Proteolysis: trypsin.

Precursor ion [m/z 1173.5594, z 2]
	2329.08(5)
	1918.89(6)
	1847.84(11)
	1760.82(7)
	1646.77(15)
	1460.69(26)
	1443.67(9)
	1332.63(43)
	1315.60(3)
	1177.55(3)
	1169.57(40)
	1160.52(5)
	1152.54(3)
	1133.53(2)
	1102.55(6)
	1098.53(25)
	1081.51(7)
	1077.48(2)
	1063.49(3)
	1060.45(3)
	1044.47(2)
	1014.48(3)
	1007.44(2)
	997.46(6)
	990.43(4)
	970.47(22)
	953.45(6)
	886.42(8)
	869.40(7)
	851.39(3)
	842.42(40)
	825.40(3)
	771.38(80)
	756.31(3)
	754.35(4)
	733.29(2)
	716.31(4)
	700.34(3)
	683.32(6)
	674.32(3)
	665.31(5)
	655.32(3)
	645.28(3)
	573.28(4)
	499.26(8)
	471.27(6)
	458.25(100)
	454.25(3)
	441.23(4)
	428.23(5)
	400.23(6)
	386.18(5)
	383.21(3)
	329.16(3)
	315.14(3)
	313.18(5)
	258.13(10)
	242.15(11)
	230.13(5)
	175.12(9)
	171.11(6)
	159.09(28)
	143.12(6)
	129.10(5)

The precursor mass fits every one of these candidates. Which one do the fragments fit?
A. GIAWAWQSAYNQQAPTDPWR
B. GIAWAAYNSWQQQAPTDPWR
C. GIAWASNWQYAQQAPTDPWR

C, which is GIAWASNWQYAQQAPTDPWR. Matched fragment ions of the b and y series: 14 for A, 14 for B and 23 for C.

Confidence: firm, 99%
Peak labels: 143.12 (a2); 159.09 (W immonium); 171.11 (b2); 175.12 (y1); 230.13 (internal AW-CO); 242.15 (b3); 258.13 (internal AW); 315.14 (internal WQ); 329.16 (internal AWA); 400.23 (a4); 428.23 (b4); 458.25 (y3); 471.27 (a5); 499.26 (b5); 573.28 (y4); 674.32 (y5); 683.32 (b7-NH3); 700.34 (b7); 754.35 (y6-NH3); 771.38 (y6); 842.42 (y7); 869.40 (b8-NH3); 886.42 (b8); 953.45 (y8-NH3); 970.47 (y8); 997.46 (b9-NH3); 1014.48 (b9); 1044.47 (y17-NH3++); 1081.51 (y9-NH3); 1098.53 (y9); 1152.54 (y10-NH3); 1160.52 (b10-NH3); 1169.57 (y10); 1177.55 (b10); 1315.60 (y11-NH3); 1332.63 (y11); 1443.67 (y12-NH3); 1460.69 (y12); 1646.77 (y13); 1760.82 (y14); 1847.84 (y15); 1918.89 (y16)